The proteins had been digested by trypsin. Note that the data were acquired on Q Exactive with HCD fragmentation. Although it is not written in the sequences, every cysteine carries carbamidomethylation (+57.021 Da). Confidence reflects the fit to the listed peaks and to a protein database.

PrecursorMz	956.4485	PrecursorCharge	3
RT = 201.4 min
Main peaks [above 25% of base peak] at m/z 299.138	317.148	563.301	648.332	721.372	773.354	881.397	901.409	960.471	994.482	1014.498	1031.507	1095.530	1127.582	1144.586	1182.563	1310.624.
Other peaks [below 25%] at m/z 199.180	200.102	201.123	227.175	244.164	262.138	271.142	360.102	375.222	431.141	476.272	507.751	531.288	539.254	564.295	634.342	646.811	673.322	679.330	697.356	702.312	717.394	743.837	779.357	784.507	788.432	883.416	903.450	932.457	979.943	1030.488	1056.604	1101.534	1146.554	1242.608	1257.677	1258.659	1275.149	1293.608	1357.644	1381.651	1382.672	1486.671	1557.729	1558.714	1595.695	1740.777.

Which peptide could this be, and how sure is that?
SNSHIYAQLIDDEAQSTLCSASTLDK (prob. 0.99)

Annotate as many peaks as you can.
199.180 = internal-LI-CO; 200.102 = internal-AQ; 227.175 = internal-LI; 262.138 = y2; 360.102 = internal-DDE; 375.222 = y3; 431.141 = internal-DDEA; 476.272 = y4; 507.751 = b9²⁺; 539.254 = b5; 563.301 = y5; 564.295 = b10²⁺; 634.342 = y6; 646.811 = y12-H2O²⁺; 679.330 = b12²⁺; 702.312 = b6; 721.372 = y7; 743.837 = b13²⁺; 773.354 = b7; 779.357 = b14²⁺; 881.397 = y8; 883.416 = b8-H2O; 901.409 = b8; 994.482 = y9; 1014.498 = b9; 1095.530 = y10; 1127.582 = b10; 1182.563 = y11; 1242.608 = b11; 1293.608 = y12-NH3; 1310.624 = y12; 1357.644 = b12; 1381.651 = y13; 1486.671 = b13; 1557.729 = b14; 1740.777 = y16